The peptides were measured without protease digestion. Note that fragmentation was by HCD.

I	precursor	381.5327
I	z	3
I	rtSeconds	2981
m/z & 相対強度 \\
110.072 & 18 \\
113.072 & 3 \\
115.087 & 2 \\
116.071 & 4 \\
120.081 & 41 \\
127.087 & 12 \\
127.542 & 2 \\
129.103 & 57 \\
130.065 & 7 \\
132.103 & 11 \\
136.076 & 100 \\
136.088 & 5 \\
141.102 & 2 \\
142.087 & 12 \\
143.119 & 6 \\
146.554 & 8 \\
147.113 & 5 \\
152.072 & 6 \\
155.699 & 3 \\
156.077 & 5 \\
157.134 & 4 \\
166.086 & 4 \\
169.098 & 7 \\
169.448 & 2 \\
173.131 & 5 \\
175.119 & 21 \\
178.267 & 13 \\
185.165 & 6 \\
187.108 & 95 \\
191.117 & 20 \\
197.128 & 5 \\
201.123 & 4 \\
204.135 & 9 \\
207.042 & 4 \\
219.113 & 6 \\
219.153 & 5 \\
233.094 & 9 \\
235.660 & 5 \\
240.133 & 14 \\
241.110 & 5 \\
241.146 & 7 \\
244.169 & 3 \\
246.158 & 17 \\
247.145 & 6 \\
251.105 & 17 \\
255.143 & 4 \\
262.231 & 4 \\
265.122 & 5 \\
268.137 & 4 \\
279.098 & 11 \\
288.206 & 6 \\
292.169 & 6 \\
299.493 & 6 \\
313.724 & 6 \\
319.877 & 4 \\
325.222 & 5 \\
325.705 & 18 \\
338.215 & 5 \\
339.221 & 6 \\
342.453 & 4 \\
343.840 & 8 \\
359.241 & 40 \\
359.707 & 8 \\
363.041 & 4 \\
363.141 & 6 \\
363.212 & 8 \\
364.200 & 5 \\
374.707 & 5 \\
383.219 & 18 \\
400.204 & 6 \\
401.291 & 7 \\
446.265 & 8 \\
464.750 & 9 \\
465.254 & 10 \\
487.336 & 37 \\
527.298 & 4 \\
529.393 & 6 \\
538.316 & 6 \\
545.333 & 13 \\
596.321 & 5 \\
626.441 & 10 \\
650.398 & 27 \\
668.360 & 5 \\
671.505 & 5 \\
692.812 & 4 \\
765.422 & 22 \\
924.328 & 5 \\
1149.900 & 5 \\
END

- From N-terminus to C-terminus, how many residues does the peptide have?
  Residue count: 9.

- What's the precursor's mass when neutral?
  It is 1141.576 Da, since (m/z − 1.00728) × 3 gives that value.

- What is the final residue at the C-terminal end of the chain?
  Arginine, written R.

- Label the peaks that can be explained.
  175.119  y1 +R
246.158  y2 +A
359.241  y3 +I
487.336  y4 +K
244.169  y4^2
650.398  y5 +Y
325.705  y5^2
765.422  y6 +D
383.219  y6^2
464.750  y7^2 +Y
235.660  y4-NH3^2
374.707  y6-NH3^2
187.108  a2
251.105  internal-YD-CO
279.098  internal-YD
292.169  internal-YK
136.076  Imm-Y
465.254  y7^2+i

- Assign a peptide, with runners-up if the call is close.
  - DVYDYKIAR: 0.99